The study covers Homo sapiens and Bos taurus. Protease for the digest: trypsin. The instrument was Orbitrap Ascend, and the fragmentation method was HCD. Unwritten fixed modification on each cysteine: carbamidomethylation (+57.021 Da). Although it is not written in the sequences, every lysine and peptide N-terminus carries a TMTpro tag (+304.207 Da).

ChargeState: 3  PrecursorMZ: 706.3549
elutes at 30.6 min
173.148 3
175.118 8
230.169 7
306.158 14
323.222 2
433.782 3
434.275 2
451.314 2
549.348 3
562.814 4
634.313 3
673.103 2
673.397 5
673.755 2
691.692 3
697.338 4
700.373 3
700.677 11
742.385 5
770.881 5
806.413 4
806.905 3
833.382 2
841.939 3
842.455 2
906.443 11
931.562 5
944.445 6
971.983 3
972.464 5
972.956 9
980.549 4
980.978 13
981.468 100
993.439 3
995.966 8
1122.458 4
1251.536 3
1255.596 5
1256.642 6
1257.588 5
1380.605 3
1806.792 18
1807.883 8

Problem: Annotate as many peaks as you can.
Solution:
175.118  y1
306.158  y2
433.782  b2^2
700.677  p-17^3
742.385  b7^2
806.413  b9^2
833.382  y8
841.939  b10^2
906.443  b11^2
971.983  b12^2
993.439  y9
1122.458  y10

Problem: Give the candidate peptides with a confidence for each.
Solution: KEEECQAGAAEMR - 0.99

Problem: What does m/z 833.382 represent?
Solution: At m/z 833.382 the ion is y8, which denotes the last 8 residues (QAGAAEMR), charge 1+.

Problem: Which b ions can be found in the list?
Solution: b2, b7, b9, b10, b11 and b12.

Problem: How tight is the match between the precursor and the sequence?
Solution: Referenced to the computed m/z of 706.3585, the error is -5.2 ppm.